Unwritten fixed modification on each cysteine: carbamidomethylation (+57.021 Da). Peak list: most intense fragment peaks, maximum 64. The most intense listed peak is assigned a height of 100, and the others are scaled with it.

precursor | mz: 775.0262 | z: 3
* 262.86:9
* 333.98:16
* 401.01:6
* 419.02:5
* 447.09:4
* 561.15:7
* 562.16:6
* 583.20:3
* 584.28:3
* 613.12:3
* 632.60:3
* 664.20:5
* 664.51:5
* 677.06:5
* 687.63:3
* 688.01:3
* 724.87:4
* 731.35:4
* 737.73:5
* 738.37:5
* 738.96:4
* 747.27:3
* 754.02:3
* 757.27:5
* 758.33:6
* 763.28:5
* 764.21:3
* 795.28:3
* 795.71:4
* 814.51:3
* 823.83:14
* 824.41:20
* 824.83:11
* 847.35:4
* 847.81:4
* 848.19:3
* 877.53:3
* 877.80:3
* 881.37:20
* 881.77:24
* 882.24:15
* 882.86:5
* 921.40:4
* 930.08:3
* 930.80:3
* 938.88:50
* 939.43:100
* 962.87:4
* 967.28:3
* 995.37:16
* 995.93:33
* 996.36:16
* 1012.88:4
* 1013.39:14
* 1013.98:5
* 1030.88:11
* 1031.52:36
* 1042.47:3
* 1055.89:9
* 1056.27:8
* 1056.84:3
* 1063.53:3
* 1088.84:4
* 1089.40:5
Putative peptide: FDALDDGDFAAAFEAALAAHER [high]
Formula: C103H147N27O35
Precursor mass error: +0.6 ppm
Intensity explained: 33%
Observed mass: 2322.057 Da
Residues whose order the peaks leave open: F1-D2, A10-F13, E14-L17, A18-R22
Marked peaks: y18++ (938.88), y19++ (995.93), y17++ (881.77), b3+ (333.98), b9+ (996.36), y16++ (823.83), y20++ (1030.88), b2+ (262.86), b6+ (677.06), y14++ (737.73), b4+ (447.09), y15++ (795.28), y5+ (583.20), y9+ (967.28)

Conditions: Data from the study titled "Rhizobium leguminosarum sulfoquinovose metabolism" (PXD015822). This one is from Rhizobium cf. leguminosarum. Recorded for this sample: material: whole cell lysate; treatment: sulfoquinovose. Digestion: trypsin. The fragmentation method was CID, and the measurements were made on LTQ Orbitrap Elite. Fragments were measured at unit resolution, so match them within 0.5 m/z.